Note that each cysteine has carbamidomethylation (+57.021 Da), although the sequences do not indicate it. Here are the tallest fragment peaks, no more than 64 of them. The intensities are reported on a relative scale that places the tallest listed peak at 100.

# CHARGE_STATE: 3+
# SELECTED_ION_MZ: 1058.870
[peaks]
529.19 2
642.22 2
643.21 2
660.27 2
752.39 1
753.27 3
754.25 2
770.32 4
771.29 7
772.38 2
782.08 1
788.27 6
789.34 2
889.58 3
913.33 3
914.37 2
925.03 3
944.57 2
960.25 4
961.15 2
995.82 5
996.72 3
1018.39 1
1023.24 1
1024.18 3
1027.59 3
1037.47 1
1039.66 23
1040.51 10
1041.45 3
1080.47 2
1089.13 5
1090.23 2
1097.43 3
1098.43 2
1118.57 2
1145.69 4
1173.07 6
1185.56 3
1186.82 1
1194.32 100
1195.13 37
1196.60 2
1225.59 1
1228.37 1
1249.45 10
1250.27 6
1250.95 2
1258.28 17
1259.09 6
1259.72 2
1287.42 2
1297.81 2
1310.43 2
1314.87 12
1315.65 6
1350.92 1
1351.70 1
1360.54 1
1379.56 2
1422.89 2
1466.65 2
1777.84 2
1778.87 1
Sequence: TDNSELQPLVSAAAPAAAAVVTQDDHGSPTIK (firm)
Molecular formula: C135H220N38O50
Bonds covered: 9 of 31
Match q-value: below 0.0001
Observed mass: 3173.588 Da
Residues the ladder does not order: T1-N3, S4-E5, V10-A13, P15-H26, G27-K32
Annotated peaks: 642.22 b6-H2O; 643.21 b6-NH3; 771.29 b7-NH3; 772.38 b7-NH3 13C; 788.27 b7; 789.34 b7 13C; 889.58 y18(2+); 925.03 y19(2+); 1039.66 y22(2+) or b22(2+); 1089.13 y23(2+); 1145.69 y24(2+); 1194.32 y25(2+); 1249.45 y26-H2O(2+); 1258.28 y26(2+); 1287.42 b26(2+); 1314.87 y27(2+); 1422.89 y29(2+); 1777.84 y18

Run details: Taxonomy: Magallana gigas. The sample: material: gill mitochondria; extract: phosphoprotein-enriched mitochondrial proteins. Proteins were proteolysed with trypsin. Fragment tolerance: 0.5 m/z.